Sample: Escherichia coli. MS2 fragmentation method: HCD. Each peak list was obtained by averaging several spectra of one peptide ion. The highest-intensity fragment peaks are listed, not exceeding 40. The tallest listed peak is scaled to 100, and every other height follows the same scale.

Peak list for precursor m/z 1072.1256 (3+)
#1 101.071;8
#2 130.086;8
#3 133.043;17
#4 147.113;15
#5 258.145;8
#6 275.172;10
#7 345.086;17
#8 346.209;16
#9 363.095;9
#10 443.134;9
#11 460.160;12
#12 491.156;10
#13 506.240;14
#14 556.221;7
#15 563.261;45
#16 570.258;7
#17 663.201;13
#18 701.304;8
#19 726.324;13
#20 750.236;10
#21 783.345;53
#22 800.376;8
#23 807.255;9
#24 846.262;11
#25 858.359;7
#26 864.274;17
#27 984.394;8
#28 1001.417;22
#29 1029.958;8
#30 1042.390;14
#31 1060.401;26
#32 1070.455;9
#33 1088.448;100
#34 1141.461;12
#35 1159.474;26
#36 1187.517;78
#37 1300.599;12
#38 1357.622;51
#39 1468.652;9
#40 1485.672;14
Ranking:
* DSC[+57.0215]QGDSGGPVAC[+57.0215]N[+0.9840]GQLQGIVSWGYGC[+57.0215]AQKG 85%
Mods: carbamidomethylation on C3, carbamidomethylation on C13, deamidation on N14 and carbamidomethylation on C27
Formula: C131H200N40O49S3
Monoisotopic mass: 3213.3550 Da
Order not fixed by the main ion series: D1-C3, G5-D6, P10-V11, A12-G24, Y25-G26, C27-G31
Identified fragments:
101.071  imm(Q)
133.043  imm(C(cam))
345.086  b_3-H2O+
363.095  b_3+
491.156  b_4+
563.261  y_5+
663.201  b_6+
750.236  b_7+
783.345  y_7+
807.255  b_8+
846.262  b_9-H2O+
864.274  b_9+
1042.390  b_11-H2O+
1060.401  b_11+